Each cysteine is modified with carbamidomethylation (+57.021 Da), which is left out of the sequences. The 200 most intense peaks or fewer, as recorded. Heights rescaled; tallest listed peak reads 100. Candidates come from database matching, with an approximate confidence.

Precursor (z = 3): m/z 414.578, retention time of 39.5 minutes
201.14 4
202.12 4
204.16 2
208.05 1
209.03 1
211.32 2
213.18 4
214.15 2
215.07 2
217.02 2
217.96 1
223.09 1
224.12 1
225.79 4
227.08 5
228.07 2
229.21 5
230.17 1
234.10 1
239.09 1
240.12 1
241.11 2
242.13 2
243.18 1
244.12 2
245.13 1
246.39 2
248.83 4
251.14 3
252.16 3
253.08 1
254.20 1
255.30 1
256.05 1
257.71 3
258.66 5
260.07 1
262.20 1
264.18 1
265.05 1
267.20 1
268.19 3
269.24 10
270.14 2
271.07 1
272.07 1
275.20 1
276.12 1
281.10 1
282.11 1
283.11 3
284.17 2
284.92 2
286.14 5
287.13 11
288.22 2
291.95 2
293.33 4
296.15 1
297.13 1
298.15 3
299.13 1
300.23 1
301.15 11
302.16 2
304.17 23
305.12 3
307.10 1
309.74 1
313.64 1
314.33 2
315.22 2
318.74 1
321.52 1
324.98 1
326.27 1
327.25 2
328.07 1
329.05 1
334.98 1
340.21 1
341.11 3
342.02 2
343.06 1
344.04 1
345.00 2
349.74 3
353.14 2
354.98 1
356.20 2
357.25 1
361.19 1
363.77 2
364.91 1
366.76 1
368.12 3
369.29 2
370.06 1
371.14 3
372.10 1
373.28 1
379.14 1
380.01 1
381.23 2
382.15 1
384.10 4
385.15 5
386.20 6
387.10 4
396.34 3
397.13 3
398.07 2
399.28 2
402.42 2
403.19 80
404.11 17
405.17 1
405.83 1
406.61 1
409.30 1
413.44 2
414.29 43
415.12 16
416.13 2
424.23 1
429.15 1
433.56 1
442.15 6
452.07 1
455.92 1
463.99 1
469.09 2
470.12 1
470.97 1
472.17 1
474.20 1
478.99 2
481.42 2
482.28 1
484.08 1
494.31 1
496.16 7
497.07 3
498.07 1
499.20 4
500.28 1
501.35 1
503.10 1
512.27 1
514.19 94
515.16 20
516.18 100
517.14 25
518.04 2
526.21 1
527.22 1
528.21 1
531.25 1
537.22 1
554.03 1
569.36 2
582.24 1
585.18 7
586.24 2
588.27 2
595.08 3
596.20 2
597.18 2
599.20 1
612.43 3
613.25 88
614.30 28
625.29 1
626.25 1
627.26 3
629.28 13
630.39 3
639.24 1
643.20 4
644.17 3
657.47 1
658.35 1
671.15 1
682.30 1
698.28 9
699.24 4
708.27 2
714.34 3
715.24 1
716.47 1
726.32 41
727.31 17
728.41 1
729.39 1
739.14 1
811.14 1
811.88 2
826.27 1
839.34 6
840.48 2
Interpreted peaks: 304.17 y2 +ER; 403.19 y3 +V; 516.18 y4 +L; 629.28 y5 +L; 514.19 b4; 613.25 b5 +V; 726.32 b6 +L; 839.34 b7 +L; 287.13 y2-NH3; 385.15 y3-H2O; 496.16 b4-H2O; 371.14 a3; 404.11 y3 iso1; 497.07 b4-H2O iso1; 515.16 b4 iso1; 517.14 y4 iso1; 614.30 b5 iso1; 630.39 y5 iso1; 727.31 b6 iso1; 840.48 b7 iso1
Peptide call: ERLDVLLVER
Certainty: near certain
PTMs: none
Monoisotopic mass: 1240.7139 Da
Matched intensity: 59%
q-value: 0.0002
Source protein: Putative rRNA methyltransferase YqxC (yqxC, P19672)
Protein's organism: Bacillus subtilis
Residues the ladder does not order: E1-D4, E9-R10

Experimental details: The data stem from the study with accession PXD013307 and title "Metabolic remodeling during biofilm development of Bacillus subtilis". Origin (species): Bacillus subtilis subsp. subtilis NCIB 3610 = ATCC 6051 = DSM 10. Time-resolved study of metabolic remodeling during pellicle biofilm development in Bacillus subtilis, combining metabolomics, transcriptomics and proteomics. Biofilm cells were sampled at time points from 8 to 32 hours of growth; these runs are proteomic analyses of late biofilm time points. Recorded for this sample: strain: NCIB 3610; material: pellicle biofilm cells; time: 32 h. Cleavage enzyme: trypsin. Precursors were fragmented using HCD. Fragments were measured at unit resolution, so match them within 0.5 m/z.